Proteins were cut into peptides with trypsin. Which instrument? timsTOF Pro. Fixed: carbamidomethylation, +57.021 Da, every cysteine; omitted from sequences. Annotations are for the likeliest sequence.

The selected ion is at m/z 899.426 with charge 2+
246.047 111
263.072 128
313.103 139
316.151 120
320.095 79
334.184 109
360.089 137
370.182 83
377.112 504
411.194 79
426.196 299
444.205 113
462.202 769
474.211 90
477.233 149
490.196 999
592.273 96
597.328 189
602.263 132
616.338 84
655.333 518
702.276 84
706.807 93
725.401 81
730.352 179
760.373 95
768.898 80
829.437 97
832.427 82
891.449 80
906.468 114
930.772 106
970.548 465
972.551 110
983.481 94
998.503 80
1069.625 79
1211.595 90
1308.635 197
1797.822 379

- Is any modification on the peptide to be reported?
  Yes, it is modified: oxidation on M2 and oxidation on M9.

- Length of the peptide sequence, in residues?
  It has 16 residues.

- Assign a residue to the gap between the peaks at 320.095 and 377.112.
  The interval measures 57.017 and matches glycine (G), residue mass 57.021.

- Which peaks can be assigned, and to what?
  490.196: b5; 462.202: a5; 377.112: b4; 426.196: b5-CH4SO; 1308.635: y11; 477.233: y4; 263.072: b2; 444.205: int(IDTN); 983.481: y8; 1211.595: y10; 702.276: b7; 320.095: b3

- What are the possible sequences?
  DM[Oxidation]GGIPDIM[Oxidation]FVIDTNK, confident

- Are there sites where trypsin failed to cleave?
  No.

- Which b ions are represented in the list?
  b2, b3, b4, b5 and b7.

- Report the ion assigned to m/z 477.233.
  m/z 477.233 is assigned as y4, that is, the last 4 residues (DTNK), charge 1+.